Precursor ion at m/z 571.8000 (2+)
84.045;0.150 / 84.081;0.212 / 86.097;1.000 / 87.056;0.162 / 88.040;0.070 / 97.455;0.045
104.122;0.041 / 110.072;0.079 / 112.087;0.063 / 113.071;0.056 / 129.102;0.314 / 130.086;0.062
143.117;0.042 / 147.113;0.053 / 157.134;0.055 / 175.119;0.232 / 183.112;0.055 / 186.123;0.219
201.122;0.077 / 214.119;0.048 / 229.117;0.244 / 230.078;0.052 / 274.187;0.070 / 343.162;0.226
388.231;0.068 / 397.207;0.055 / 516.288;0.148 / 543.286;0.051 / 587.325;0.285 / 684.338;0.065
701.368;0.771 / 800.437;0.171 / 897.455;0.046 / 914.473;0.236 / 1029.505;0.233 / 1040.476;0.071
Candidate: IDNVNAQNVR
Match confidence: confident, 99%
Calculated mass: 1141.5840 Da; Error: +1.3 ppm; Matched intensity: 80%; Cleavages seen: 9 of 9; Neutral mass: 1141.585 Da; Residues whose order the peaks leave open: none
Assignments:
y1 175.12
y2 274.19
y3 388.23
y4 516.29
y5 587.33
y6 701.37
y7 800.44
y8 914.47
y9 1029.51
b2 229.12
b3 343.16
y6-NH3 684.34
y8-NH3 897.46
a2 201.12
internal-NV-CO 186.12
internal-NV 214.12
internal-DN 230.08
immonium Q-NH3 84.05
immonium L/I 86.10
immonium N 87.06
immonium D 88.04
immonium R-NH3 112.09

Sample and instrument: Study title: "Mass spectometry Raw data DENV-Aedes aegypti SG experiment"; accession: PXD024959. The study's record names Aedes aegypti and Dengue virus. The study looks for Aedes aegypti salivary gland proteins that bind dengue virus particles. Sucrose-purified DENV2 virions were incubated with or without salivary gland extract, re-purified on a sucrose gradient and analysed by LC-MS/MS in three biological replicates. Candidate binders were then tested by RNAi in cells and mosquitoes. Protease used: trypsin.